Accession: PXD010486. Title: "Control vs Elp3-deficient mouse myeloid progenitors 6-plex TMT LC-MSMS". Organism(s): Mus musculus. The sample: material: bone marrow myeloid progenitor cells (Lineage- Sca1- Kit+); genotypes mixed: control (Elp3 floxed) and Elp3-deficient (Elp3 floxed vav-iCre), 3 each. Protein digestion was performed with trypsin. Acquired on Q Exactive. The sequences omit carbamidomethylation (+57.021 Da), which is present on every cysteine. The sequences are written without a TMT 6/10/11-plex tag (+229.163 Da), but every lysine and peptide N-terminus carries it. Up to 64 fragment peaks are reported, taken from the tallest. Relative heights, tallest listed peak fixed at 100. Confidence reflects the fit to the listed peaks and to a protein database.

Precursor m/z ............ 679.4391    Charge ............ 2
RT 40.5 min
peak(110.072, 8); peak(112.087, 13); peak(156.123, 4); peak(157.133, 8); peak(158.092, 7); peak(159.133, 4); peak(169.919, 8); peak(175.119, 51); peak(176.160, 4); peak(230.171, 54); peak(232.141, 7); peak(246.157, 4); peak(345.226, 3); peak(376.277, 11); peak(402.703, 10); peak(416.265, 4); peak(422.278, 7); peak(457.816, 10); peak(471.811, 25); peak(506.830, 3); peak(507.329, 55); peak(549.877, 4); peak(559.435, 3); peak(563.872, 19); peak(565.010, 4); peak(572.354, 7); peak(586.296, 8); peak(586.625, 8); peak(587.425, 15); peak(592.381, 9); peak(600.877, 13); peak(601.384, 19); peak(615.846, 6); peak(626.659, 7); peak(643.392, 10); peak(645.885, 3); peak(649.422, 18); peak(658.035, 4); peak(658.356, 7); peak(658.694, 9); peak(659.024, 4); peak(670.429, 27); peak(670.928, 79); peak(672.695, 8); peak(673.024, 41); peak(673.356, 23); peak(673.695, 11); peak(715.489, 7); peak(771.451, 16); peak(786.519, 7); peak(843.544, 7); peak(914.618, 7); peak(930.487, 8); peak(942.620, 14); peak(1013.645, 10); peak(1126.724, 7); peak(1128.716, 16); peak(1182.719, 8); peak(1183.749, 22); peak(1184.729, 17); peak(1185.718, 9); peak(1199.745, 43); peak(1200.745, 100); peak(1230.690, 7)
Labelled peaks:
Imm-R-NH3 112.09
y_1-NH3 158.09
y_1 175.12
cleaved tag 230.17
y_2 232.14
y_3 345.23
y_4 416.27
b_4^2+ 422.28
b_5^2+ 471.81
b_6^2+ 507.33
a_1 559.44
b_7^2+ 563.87
y_6 572.35
b_1 587.43
b_8^2+ 592.38
y_7 643.39
prec-H2O^2+ 670.43
prec-NH3^2+ 670.93
b_2 715.49
y_8 771.45
b_3 786.52
b_4 843.54
a_5 914.62
b_5 942.62
b_6 1013.65
b_7 1126.72
b_8 1183.75
Best hit: KQAGVAIGR [0.99]
Elemental formula: C54[13C]8H110N16[15N]2O15
Cleavages seen: 8 of 8
From protein: PHD finger-like domain-containing protein 5A (Phf5a, P83870)
Residues: 13-21
Species: Mus musculus
Measured neutral mass: 1356.864 Da
Residues the ladder does not order: none